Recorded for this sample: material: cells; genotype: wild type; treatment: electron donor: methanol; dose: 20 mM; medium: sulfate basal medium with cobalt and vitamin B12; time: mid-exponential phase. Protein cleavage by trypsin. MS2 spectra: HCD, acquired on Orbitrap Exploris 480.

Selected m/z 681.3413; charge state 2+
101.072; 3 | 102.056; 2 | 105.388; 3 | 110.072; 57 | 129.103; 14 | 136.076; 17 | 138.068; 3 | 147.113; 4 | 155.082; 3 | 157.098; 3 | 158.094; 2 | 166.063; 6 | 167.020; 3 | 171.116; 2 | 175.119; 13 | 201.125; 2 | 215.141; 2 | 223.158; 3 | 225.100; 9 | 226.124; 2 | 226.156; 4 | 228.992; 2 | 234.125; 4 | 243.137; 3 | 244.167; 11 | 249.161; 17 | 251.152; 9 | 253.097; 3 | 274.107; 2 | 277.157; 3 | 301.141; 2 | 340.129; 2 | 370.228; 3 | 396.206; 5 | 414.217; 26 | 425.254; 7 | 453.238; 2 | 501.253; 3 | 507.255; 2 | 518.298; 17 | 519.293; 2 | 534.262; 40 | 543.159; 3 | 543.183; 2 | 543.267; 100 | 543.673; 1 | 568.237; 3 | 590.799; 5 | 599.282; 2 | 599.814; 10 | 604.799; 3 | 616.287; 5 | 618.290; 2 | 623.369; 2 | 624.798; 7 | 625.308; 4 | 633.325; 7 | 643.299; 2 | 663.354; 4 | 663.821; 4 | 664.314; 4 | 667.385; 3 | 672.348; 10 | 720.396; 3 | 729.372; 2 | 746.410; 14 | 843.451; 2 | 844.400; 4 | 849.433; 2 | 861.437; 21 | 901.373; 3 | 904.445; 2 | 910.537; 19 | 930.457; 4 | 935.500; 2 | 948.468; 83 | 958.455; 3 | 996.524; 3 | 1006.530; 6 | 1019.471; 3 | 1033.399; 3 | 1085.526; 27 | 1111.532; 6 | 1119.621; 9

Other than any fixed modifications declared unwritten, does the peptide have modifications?
Nope.

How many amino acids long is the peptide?
Peptide length = 11 residues.

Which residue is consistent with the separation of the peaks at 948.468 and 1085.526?
Peak-to-peak difference 137.058; matches histidine (H), residue mass 137.059.

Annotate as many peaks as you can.
175.119 (y1 +R), 518.298 (y4 +TLE), 633.325 (y5 +D), 746.410 (y6 +I), 861.437 (y7 +D), 948.468 (y8 +S), 1085.526 (y9 +H), 543.267 (y9(2+)), 599.814 (y10(2+) +L), 277.157 (b2 +YL), 414.217 (b3 +H), 501.253 (b4 +S), 844.400 (b7 +DID), 158.094 (y1-17), 616.287 (y5-17), 729.372 (y6-17), 930.457 (y8-18), 534.262 (y9-18(2+)), 590.799 (y10-18(2+)), 396.206 (b3-18), 249.161 (a2), 672.348 (precursor-18(2+)), 215.141 (internal TL), 223.158 (internal LH-28), 225.100 (internal HS), 243.137 (internal LE), 251.152 (internal LH), 340.129 (internal HSD), 102.056 (imm. E), 110.072 (imm. H), 136.076 (imm. Y)

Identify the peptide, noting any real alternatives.
YLHSDIDTLER
Est. probability: 0.99

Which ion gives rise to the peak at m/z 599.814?
What appears at m/z 599.814 is y10(2+), namely the last 10 residues (LHSDIDTLER), charge 2+.

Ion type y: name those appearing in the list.
y1, y4, y5, y6, y7, y8, y9 and y10.

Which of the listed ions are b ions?
b2, b3, b4 and b7.